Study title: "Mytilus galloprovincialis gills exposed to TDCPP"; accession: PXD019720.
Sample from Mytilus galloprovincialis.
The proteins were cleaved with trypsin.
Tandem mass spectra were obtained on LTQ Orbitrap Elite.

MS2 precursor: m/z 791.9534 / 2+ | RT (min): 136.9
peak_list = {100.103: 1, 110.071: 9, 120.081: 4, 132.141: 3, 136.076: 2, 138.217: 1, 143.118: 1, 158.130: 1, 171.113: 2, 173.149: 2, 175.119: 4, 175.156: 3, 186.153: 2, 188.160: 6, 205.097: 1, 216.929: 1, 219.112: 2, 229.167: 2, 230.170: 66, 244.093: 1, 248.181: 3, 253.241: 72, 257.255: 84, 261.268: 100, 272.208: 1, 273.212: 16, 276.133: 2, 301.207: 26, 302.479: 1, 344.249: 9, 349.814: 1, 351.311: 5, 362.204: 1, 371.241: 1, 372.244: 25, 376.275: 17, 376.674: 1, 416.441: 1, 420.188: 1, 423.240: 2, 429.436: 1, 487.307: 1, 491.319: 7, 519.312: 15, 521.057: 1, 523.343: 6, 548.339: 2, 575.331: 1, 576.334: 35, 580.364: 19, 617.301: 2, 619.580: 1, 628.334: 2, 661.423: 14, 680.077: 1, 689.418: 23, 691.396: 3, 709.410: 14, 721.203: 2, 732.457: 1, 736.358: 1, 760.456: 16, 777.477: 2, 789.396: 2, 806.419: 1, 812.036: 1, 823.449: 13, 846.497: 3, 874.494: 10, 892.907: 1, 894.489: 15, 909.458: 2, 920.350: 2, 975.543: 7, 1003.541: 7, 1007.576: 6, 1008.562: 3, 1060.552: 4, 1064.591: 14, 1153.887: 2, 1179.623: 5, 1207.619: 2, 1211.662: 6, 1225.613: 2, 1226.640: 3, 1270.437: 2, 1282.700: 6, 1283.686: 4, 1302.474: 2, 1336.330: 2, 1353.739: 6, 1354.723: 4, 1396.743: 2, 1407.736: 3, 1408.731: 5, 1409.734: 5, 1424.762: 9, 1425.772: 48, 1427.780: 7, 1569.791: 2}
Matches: {"(tmt)-AAFGLANEGFK(tmt)": "99%"}
Modified residues: a TMT 6/10/11-plex tag on the N-terminus and a TMT 6/10/11-plex tag on K11
Precursor mass error: +0.1 ppm
Share of listed intensity explained: 47%
Bond coverage: 10 of 10
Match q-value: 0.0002
Species: Mytilus galloprovincialis
Fragment matches: 120.08 -> Imm-F, 230.17 -> cleaved tag, 273.21 -> a1, 276.13 -> internal-AFG, 301.21 -> b1, 344.25 -> a2, 372.24 -> b2, 376.28 -> y1, 491.32 -> a3, 519.31 -> b3, 523.34 -> y2, 548.34 -> a4, 576.33 -> b4, 580.36 -> y3, 661.42 -> a5, 689.42 -> b5, 691.40 -> y4-H2O, 709.41 -> y4, 732.46 -> a6, 760.46 -> b6, 806.42 -> y5-NH3, 823.45 -> y5, 846.50 -> a7, 874.49 -> b7, 894.49 -> y6, 975.54 -> a8, 1003.54 -> b8, 1007.58 -> y7, 1060.55 -> b9, 1064.59 -> y8, 1207.62 -> b10, 1211.66 -> y9, 1282.70 -> y10